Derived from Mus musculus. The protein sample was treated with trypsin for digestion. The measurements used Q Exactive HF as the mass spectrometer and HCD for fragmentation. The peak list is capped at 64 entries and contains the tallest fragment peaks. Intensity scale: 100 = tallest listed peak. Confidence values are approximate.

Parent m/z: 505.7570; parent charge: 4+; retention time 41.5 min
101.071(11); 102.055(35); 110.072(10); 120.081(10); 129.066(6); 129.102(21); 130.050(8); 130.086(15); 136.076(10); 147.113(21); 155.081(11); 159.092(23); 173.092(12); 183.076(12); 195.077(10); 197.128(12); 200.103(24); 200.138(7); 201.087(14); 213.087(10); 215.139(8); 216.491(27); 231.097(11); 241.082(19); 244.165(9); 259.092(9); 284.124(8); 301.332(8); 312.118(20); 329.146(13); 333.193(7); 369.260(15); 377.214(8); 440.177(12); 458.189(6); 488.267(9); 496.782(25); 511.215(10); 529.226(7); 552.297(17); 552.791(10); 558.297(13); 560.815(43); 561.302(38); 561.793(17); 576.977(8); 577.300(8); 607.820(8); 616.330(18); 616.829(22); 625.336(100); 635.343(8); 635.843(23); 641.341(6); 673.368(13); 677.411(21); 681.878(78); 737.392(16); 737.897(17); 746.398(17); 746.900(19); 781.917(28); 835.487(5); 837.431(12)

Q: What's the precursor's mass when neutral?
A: 2018.999 Da, i.e. (m/z − 1.00728) × 4.

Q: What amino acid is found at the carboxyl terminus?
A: K, that is, lysine.

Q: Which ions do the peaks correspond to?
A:
Q immonium: 101.071
a1: 102.055
y1-H2O: 129.102
y1-NH3: 130.086
Y immonium: 136.076
y1: 147.113
EA-CO internal: 173.092
EA-H2O internal: 183.076
AQ internal: 200.103
EA internal: 201.087
a2: 231.097
b2-H2O: 241.082
b2: 259.092
b3-H2O: 312.118
EAQ internal: 329.146
b4-H2O: 440.177
b4: 458.189
y7-NH3++: 488.267
y7++: 496.782
b5-H2O: 511.215
b5: 529.226
y8-NH3++: 552.297
y8++: 560.815
y9-H2O++: 616.330
y9-NH3++: 616.829
y9++: 625.336
y10-NH3++: 673.368
y10++: 681.878
y11-H2O++: 737.392
y11-H2O++ isotope: 737.897
y11++: 746.398
y11++ isotope: 746.900
y12++: 781.917
y13-NH3++: 837.431

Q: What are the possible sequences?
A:
- EEAQAEIEQYRLQREK, probability 99%

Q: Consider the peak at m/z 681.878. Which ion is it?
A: At m/z 681.878: y10++, corresponding to the last 10 residues (IEQYRLQREK), charge 2+.

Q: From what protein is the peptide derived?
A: V-type proton ATPase subunit G 1 (Atp6v1g1, Q9CR51), residues 38 to 53.

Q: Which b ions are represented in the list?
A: b2, b4 and b5.

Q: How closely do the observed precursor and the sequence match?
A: The theoretical m/z is 505.7578, which gives an error of -1.6 ppm.